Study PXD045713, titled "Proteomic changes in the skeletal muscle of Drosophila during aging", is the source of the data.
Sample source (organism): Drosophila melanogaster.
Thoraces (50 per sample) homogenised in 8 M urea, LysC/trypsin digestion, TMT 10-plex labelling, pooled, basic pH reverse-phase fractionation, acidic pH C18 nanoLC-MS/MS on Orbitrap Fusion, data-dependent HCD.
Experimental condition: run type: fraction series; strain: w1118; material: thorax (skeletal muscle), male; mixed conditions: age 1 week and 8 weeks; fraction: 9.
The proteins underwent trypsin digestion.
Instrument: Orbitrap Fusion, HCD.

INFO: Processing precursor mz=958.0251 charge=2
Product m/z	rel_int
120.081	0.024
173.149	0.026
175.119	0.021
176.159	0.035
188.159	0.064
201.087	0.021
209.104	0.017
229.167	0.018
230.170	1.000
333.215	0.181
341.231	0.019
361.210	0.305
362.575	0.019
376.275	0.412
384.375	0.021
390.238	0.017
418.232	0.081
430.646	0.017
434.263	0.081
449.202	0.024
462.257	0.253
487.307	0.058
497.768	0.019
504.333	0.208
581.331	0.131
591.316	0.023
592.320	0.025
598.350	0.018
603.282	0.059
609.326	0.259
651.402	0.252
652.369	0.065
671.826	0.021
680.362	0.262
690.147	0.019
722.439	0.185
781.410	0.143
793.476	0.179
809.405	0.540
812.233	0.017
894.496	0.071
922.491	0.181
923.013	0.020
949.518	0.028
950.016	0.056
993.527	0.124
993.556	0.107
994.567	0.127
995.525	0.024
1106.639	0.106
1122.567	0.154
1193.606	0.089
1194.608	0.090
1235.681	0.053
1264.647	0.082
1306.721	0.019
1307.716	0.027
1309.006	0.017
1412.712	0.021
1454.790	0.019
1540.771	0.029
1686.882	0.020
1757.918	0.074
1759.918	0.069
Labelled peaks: {"F immonium": 120.081, "int(AE)": 201.087, "cleaved tag": 230.170, "a1": 333.215, "b1": 361.210, "y1": 376.275, "a2": 434.263, "int(TFAE)": 449.202, "b2": 462.257, "y2-NH3": 487.307, "y2": 504.333, "a3": 581.331, "b3-H2O": 591.316, "b3": 609.326, "y3": 651.402, "a4": 652.369, "b4": 680.362, "y4": 722.439, "a5": 781.410, "y5": 793.476, "b5": 809.405, "a6": 894.496, "b6": 922.491, "b7": 993.527, "y7": 993.556, "y7 iso1": 994.567, "y8": 1106.639, "b8": 1122.567, "b9": 1193.606, "b9 iso1": 1194.608, "y9": 1235.681, "b10": 1264.647, "y10": 1306.721, "y10 iso1": 1307.716}
Suggested sequence: [TMT6plex]-MTFAEIAEAAFQK[TMT6plex], 0.99
Modified residues: a TMT 6/10/11-plex tag on the N-terminus and a TMT 6/10/11-plex tag on K13
Explained intensity: 87%
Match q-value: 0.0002
Species: Drosophila melanogaster
Neutral mass: 1914.036 Da
Order taken from the database: none